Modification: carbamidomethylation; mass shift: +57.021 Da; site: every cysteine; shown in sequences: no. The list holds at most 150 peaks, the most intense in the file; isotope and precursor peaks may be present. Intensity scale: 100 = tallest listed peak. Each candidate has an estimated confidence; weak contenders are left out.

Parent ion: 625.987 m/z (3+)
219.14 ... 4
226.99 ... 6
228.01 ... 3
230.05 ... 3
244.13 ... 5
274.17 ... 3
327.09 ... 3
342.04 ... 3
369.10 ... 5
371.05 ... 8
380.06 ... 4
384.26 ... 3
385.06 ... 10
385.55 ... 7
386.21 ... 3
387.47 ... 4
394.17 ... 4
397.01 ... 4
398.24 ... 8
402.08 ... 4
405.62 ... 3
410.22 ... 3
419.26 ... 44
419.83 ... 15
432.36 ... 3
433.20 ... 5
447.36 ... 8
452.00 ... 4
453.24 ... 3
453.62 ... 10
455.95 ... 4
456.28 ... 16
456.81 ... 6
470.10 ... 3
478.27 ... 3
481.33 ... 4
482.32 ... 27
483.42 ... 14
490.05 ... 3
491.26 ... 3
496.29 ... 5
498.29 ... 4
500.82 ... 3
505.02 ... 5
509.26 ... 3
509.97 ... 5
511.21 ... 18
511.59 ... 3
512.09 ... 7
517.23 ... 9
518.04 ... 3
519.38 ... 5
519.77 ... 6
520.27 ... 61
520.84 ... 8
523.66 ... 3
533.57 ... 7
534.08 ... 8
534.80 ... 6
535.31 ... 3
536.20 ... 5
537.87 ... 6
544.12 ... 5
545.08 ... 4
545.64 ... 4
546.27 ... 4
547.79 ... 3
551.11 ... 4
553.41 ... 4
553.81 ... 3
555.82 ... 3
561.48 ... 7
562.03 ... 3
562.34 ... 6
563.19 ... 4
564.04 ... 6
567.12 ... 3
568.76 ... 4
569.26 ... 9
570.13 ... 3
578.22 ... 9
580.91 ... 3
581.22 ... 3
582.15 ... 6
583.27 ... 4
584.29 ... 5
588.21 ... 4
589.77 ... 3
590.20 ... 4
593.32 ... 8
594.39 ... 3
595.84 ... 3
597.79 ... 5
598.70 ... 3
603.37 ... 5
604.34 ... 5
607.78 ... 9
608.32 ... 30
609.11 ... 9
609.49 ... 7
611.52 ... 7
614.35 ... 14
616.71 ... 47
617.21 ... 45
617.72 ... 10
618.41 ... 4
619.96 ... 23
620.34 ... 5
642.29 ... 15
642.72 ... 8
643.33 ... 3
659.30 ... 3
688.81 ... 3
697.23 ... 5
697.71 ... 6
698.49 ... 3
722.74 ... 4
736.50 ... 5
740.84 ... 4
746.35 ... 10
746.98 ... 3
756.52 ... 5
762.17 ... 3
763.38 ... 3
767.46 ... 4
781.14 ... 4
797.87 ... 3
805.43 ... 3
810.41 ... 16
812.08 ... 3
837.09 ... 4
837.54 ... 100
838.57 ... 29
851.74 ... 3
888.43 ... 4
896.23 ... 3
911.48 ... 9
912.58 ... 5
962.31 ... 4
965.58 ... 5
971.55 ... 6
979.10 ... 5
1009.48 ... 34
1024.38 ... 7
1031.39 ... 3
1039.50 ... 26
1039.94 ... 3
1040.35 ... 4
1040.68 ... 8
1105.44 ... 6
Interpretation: ARPSTEPATQPEEPPLR
Match confidence: confident
Modified residues: none | Chemical formula: C80H130N24O28 | Matched intensity: 36% | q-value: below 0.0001 | Protein: Uncharacterized protein (AB1Y20_006769, A0AB34IZD0) | Position in protein: 291-307 | Species: Prymnesium parvum | Residues whose order the peaks leave open: A1-E6, P7-A8, P11-E13, P15-R17
Peak identities: y4 482.32, y7 837.54, y7²⁺ 419.26, y8 965.58, b6 642.29, b8 810.41, b9 911.48, b9²⁺ 456.28, b10 1039.50, b10²⁺ 520.27, b14²⁺ 746.35, b10-H2O²⁺ 511.21, a6 614.35, y10²⁺ or b11²⁺ 569.26, prec-H2O³⁺ 619.96, y7 M+1 838.57, b9 M+1 912.58

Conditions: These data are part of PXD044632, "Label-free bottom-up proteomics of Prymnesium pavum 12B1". Organism(s): Prymnesium parvum. The sample: strain: 12B1; material: lyophilized cell pellet; extract: tryptic peptides (urea/SDS lysate). The protease here was trypsin. Tandem mass spectra were obtained on Orbitrap Fusion by means of CID fragmentation. Fragment masses are of low resolution, good to about 0.5 m/z.